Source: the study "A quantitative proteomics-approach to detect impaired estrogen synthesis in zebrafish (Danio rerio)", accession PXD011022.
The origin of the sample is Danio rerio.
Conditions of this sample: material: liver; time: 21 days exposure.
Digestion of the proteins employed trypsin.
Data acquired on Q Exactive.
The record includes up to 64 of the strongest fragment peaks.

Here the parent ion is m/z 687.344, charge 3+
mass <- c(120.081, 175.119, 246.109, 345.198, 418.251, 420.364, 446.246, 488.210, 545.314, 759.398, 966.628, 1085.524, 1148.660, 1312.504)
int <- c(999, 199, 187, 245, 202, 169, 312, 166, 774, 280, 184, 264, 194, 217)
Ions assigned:
175.119: y1
759.398: y6
1085.524: y9
345.198: b1
446.246: b2
545.314: b3
418.251: a2
120.081: Imm-F
Candidate: [TMT6plex]-DTVPWFPNDIQDLDR
Probability correct: 0.90
Formula: C90[13C]4H139N22[15N]O29
Theoretical neutral mass: 2059.0214 Da
Bond coverage: 6 of 14
Protein's organism: Danio rerio
Measured neutral mass: 2059.010 Da
Residues whose order the peaks leave open: P4-F6, P7-D9, I10-D14